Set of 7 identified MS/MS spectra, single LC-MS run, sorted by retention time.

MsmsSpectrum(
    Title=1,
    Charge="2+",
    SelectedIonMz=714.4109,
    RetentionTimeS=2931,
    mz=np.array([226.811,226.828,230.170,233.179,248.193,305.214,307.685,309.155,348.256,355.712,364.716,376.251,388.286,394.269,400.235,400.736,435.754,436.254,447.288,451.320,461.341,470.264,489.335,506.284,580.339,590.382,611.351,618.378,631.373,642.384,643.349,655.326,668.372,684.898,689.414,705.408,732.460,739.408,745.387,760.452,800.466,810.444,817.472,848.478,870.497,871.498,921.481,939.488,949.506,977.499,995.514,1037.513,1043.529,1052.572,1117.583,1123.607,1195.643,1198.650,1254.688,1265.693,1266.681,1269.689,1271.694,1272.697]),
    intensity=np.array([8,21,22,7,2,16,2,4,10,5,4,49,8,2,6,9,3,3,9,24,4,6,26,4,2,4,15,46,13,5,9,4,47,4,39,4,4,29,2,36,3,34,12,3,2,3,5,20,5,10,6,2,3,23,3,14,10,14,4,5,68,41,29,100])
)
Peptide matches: {"(+304.21)-ALEAAGC(+57.02)K(+304.21)": "firm"}
Modifications: a TMTpro tag on the N-terminus, carbamidomethylation on C7 and a TMTpro tag on K8
Interpreted peaks: 305.21 is tag ion; 348.26 is a1; 376.25 is b1; 451.32 is y1; 461.34 is a2; 489.34 is b2; 590.38 is a3; 611.35 is y2; 618.38 is b3; 668.37 is y3; 689.41 is b4; 705.41 is precursor-18^2; 732.46 is a5; 739.41 is y4; 760.45 is b5; 810.44 is y5; 817.47 is b6; 921.48 is y6-18; 939.49 is y6; 949.51 is a7; 977.50 is b7; 1052.57 is y7

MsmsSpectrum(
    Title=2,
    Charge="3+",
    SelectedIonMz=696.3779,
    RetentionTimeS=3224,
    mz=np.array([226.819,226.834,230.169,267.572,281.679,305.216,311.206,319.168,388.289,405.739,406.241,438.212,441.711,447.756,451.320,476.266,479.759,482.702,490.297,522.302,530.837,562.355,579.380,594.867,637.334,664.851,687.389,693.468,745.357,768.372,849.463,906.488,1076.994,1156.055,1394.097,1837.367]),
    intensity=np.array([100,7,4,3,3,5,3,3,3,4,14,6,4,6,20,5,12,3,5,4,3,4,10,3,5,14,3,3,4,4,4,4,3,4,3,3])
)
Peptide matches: {"(+304.21)-GQM(+15.99)MGGASINQIQK(+304.21)": "good"}
Modifications: a TMTpro tag on the N-terminus, oxidation on M3 and a TMTpro tag on K14
Interpreted peaks: 281.68 is y2-17^2; 305.22 is tag ion; 451.32 is y1; 490.30 is b2; 562.36 is y2-17; 579.38 is y2; 637.33 is b3; 768.37 is b4

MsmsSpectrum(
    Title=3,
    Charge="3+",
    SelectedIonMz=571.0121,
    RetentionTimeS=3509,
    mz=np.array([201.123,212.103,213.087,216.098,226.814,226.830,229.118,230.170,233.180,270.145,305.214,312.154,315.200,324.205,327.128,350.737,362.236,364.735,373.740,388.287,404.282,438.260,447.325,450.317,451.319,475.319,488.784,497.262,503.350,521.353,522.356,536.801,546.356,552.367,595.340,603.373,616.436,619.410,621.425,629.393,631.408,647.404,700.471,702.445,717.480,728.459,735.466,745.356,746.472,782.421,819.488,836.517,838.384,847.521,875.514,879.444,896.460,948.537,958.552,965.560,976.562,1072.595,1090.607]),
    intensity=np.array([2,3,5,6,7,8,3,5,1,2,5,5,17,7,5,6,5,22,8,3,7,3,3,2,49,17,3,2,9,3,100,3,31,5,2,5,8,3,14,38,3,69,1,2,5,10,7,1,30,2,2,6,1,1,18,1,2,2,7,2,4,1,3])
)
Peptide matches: {"(+304.21)-GIATVETNVAK(+304.21)": "firm"}
Modifications: a TMTpro tag on the N-terminus and a TMTpro tag on K11
Interpreted peaks: 201.12 is TV internal; 216.10 is TN internal; 229.12 is VE internal; 305.21 is tag ion; 362.24 is b1; 447.33 is a2; 451.32 is y1; 475.32 is b2; 522.36 is y2; 546.36 is b3; 619.41 is a4; 621.43 is y3; 629.39 is b4-18; 647.40 is b4; 728.46 is b5-18; 735.47 is y4; 746.47 is b5; 819.49 is y5-17; 836.52 is y5; 847.52 is a6; 875.51 is b6; 948.54 is y6-17; 958.55 is b7-18; 965.56 is y6; 976.56 is b7; 1072.60 is b8-18; 1090.61 is b8
Likely co-fragmented peptide: (+304.21)-VVLTPNDDTK(+304.21), 3+, precursor 570.67. Ions: 503.35 is b2; 552.37 is y2; 616.44 is b3; 717.48 is b4; 782.42 is y4; 896.46 is y5

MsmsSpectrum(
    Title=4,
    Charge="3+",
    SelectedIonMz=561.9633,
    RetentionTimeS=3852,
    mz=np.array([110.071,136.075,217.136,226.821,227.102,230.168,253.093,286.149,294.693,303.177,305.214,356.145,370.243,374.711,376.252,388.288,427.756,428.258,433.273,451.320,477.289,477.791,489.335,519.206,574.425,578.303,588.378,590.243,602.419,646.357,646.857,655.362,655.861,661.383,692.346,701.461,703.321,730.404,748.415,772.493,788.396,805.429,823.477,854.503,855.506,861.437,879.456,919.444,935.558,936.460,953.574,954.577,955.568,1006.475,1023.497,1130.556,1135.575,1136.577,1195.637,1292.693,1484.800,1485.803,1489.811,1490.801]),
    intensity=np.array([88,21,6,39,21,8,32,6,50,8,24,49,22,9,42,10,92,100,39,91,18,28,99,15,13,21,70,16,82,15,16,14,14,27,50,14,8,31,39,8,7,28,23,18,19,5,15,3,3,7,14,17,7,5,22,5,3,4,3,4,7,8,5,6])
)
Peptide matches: {"(+304.21)-QEVSMLNFQQR": "firm"}
Modifications: a TMTpro tag on the N-terminus
Interpreted peaks: 286.15 is y2-17; 303.18 is y2; 305.21 is tag ion; 433.27 is b1; 578.30 is y4; 661.38 is b3; 692.35 is y5; 730.40 is b4-18; 748.42 is b4; 788.40 is y6-17; 805.43 is y6; 861.44 is b5-18; 879.46 is b5; 919.44 is y7-17; 1006.48 is y8-17; 1023.50 is y8
Likely co-fragmented peptide: (+304.21)-ALIHDVPEEYAIHK(+304.21), 4+, precursor 561.57. Ions: 451.32 is y1; 489.34 is b2; 588.38 is y2; 602.42 is b3; 701.46 is y3; 772.49 is y4; 854.50 is b5; 935.56 is y5; 953.57 is b6

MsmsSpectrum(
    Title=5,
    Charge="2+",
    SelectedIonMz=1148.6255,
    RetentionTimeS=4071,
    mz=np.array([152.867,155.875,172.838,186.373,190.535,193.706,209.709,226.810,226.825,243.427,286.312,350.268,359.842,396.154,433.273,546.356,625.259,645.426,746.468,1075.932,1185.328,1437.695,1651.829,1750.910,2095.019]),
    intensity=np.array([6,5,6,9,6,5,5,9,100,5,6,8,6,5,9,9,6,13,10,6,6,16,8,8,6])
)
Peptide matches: {"(+304.21)-QIVTLPTGETVTYNAQTR": "good"}
Modifications: a TMTpro tag on the N-terminus
Interpreted peaks: 433.27 is b1; 546.36 is b2; 645.43 is b3; 746.47 is b4; 1437.70 is y13; 1651.83 is y15; 1750.91 is y16

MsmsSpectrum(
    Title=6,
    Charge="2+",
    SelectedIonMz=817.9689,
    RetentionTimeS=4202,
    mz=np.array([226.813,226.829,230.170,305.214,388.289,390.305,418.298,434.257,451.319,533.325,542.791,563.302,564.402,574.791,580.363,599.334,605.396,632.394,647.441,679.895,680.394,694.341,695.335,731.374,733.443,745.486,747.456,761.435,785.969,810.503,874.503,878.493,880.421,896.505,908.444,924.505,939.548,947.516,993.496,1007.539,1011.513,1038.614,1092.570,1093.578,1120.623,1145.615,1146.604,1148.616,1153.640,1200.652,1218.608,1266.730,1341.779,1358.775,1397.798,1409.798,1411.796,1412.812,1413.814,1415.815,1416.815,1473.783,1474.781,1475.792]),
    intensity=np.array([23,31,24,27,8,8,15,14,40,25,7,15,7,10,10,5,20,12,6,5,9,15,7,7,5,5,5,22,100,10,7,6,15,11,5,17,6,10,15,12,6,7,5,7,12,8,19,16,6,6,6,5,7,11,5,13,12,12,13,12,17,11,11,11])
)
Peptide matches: {"(+304.21)-LDVEYM(+15.99)IK(+304.21)": "firm"}
Modifications: a TMTpro tag on the N-terminus, oxidation on M6 and a TMTpro tag on K8
Interpreted peaks: 305.21 is tag ion; 390.31 is a1; 418.30 is b1; 451.32 is y1; 533.33 is b2; 564.40 is y2; 632.39 is b3; 647.44 is y3-64; 733.44 is a4; 761.44 is b4; 785.97 is precursor-64^2; 810.50 is y4-64; 874.50 is y4; 896.51 is a5; 924.51 is b5; 939.55 is y5-64; 1007.54 is b6-64; 1038.61 is y6-64; 1120.62 is b7-64; 1153.64 is y7-64

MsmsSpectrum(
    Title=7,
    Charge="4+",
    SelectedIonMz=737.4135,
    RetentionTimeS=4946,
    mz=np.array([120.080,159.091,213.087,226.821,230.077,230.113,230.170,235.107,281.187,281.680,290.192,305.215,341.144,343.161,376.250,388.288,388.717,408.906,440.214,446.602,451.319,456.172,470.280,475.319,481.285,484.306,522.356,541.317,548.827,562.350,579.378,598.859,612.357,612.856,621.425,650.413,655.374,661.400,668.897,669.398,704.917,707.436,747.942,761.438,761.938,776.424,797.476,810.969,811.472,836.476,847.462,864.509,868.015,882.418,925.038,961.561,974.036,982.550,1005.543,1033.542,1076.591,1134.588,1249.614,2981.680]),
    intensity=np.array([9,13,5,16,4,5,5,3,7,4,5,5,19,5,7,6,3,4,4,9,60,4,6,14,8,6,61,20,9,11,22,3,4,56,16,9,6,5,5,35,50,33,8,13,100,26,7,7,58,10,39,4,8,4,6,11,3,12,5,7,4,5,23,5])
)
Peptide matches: {"(+304.21)-K(+304.21)TEEQLANVLNDFEGAQK(+304.21)": "firm"}
Modifications: a TMTpro tag on the N-terminus, a TMTpro tag on K1 and a TMTpro tag on K18
Interpreted peaks: 120.08 is imm(F); 230.08 is ND internal; 281.68 is y2-17^2; 290.19 is y2^2; 305.22 is tag ion; 343.16 is LND internal; 451.32 is y1; 484.31 is b3^2; 548.83 is b4^2; 562.35 is y2-17; 579.38 is y2; 612.86 is b5^2; 650.41 is y3; 669.40 is b6^2; 704.92 is b7^2; 707.44 is y4; 761.94 is b8^2; 811.47 is b9^2; 836.48 is y5; 868.02 is b10^2; 925.04 is b11^2; 974.04 is b12-17^2; 982.55 is b12^2
Likely co-fragmented peptide: (+304.21)-AVWDAWTDPDQVAK(+304.21), 3+, precursor 737.40. Ions: 475.32 is b2; 522.36 is y2; 621.43 is y3; 661.40 is b3; 776.42 is b4; 847.46 is b5; 864.51 is y5; 961.56 is y6; 1033.54 is b6; 1076.59 is y7; 1134.59 is b7; 1249.61 is b8

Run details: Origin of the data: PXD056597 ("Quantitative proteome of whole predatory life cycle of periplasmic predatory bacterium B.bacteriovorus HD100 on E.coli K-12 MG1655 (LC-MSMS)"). Derived from Bdellovibrio bacteriovorus HD100. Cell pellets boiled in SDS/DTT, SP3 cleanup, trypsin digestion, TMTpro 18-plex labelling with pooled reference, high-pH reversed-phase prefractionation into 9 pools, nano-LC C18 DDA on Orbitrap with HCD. Recorded for this sample: strain: HD100 and K-12 MG1655; material: cell pellet; genotype: wild type; medium: Ca/HEPES buffer. Cleavage enzyme: trypsin. These spectra were measured on Orbitrap Fusion Lumos.